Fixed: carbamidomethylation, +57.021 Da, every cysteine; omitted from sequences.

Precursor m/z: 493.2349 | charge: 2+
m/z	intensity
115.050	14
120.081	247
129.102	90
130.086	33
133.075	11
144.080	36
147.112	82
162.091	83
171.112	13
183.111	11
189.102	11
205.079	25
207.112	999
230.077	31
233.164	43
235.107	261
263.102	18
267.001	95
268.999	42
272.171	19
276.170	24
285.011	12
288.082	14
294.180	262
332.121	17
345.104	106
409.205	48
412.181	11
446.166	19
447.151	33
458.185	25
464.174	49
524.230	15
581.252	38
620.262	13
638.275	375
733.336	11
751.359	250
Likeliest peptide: SFIGGDDFK, 0.99
Modifications: none | Theoretical neutral mass: 984.4553 Da | Precursor mass error: -0.0 ppm | Backbone bonds with an ion: 7 of 8 | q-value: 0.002 | From protein: Inositol-3-phosphate synthase (DASC09_017310, A0AAV5QIA6) | Neutral mass: 984.455 Da | Termini: one end was not made by the enzyme
Peak labels: 207.112 is a2, 638.275 is y6, 294.180 is y2, 235.107 is b2, 751.359 is y7, 120.081 is F immonium, 345.104 is int. GGDD, 129.102 is y1-H2O, 147.112 is y1, 409.205 is y3, 581.252 is y5, 130.086 is y1-NH3, 230.077 is int. GGD, 276.170 is y2-H2O, 263.102 is int. DF, 524.230 is y4, 288.082 is int. GDD, 115.050 is int. GG, 620.262 is y6-H2O, 171.112 is int. IG

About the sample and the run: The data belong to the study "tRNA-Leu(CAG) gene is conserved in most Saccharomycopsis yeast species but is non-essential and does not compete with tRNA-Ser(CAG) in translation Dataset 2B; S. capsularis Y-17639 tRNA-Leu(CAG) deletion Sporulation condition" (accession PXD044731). The biological material was derived from Saccharomycopsis capsularis. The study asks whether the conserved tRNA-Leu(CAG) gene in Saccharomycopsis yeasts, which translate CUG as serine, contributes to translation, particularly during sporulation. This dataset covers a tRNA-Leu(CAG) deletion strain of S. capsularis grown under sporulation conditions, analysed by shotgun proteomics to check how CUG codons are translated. Recorded for this sample: strain: NRRL Y-17639; genotype: tRNA-Leu(CAG) deletion; material: cells; treatment: sporulation condition; medium: YM agar; time: 24 days at 25 °C. The enzyme used for digestion was trypsin. The peptides were measured on Q Exactive. Charge deconvolution was applied to those fragments whose charge was readable.